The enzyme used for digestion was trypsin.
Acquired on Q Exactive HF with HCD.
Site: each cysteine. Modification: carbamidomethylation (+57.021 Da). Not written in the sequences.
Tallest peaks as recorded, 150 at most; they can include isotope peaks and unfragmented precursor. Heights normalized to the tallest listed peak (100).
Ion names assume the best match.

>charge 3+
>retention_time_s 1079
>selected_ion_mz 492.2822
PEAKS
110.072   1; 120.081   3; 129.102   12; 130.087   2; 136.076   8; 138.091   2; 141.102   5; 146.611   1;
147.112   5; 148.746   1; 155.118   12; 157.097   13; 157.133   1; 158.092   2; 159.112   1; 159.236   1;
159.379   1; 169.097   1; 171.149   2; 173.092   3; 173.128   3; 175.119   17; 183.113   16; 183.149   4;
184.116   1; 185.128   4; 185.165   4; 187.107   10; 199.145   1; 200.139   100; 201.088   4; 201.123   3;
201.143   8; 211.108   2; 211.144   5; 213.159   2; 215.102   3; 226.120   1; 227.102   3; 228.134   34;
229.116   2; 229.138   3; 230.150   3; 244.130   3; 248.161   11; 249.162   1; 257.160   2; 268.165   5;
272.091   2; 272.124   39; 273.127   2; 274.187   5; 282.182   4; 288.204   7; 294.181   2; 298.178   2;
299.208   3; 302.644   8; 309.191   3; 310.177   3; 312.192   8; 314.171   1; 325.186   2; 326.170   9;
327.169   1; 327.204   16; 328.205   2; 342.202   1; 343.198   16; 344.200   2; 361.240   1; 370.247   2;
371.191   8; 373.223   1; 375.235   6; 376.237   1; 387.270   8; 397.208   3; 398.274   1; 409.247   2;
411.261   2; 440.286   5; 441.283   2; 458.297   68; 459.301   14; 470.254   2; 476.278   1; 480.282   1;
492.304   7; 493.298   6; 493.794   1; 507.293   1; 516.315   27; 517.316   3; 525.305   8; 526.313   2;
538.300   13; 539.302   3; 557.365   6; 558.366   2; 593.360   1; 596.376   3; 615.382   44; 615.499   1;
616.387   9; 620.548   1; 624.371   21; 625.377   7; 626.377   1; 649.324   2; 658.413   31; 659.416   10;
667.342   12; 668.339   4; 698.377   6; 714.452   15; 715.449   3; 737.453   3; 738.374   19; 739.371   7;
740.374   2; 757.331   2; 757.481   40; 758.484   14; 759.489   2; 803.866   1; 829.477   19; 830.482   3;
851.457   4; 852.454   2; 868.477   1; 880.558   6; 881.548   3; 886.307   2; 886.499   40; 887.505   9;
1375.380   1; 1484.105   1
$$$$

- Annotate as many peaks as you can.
  y1 at 175.119, y2 at 274.187, y3 at 375.235, y4 at 538.300, y5 at 667.342, y6 at 738.374, y7 at 851.457, b3 at 299.208, b5 at 525.305, b6 at 624.371, b7 at 737.453, y1-NH3 at 158.092, y2-NH3 at 257.160, y5-H2O at 649.324, b2-NH3 at 211.144, b3-NH3 at 282.182, b3-H2O^2 at 141.102, b5-H2O at 507.293, a6 at 596.376, imm(Y) at 136.076, y3 M+1 at 376.237, b5 M+1 at 526.313, y4 M+1 at 539.302, b6 M+1 at 625.377, b6 M+2 at 626.377, y6 M+1 at 739.371, y6 M+2 at 740.374, y7 M+1 at 852.454

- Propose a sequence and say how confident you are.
  - KVAPEVIAEYTVR: 0.99

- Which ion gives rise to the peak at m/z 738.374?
  That peak, m/z 738.374, is y6: the last 6 residues (AEYTVR), charge 1+.

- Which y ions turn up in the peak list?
  y1, y2, y3, y4, y5, y6 and y7.

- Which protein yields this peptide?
  Fructose-bisphosphate aldolase (LOC100825584, I1HUD0), residues 237 to 249.